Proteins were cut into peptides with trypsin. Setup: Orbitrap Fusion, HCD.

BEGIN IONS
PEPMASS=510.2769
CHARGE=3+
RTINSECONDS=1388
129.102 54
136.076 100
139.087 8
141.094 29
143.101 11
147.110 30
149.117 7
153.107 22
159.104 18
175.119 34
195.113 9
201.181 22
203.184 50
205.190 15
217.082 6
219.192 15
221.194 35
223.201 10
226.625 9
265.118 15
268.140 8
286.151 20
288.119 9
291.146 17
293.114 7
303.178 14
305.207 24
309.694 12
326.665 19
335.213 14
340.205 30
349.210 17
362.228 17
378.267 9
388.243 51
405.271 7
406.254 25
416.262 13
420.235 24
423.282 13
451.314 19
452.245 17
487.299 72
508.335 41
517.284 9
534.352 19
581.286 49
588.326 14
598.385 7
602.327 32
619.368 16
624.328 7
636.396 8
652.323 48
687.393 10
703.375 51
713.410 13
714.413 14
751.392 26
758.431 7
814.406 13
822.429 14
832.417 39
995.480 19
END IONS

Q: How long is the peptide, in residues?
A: Peptide length = 10 residues.

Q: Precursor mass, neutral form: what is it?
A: Applying (m/z − 1.00728) × 3 yields 1527.809 Da.

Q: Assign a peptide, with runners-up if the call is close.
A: TK(itraq8)YETDAIQR [0.99]

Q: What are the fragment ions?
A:
- 136.076: imm(Y)
- 487.299: y4
- 703.375: y6
- 832.417: y7
- 175.119: y1
- 602.327: y5
- 340.205: b3-H2O^2
- 286.151: y2-NH3
- 534.352: b2
- 995.480: y8
- 349.210: b3^2
- 303.178: y2
- 814.406: y7-H2O
- 416.262: y3
- 288.119: int TDA

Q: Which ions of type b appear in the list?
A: b2 and b3.

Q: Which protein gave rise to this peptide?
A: Myosin-2 (MYH2, Q9TV63), residues 1377 to 1386; number of other genes with the same peptide: 42.

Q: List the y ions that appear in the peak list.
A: y1, y2, y3, y4, y5, y6, y7 and y8.

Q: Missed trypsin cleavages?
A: The sequence shows 1: after K2.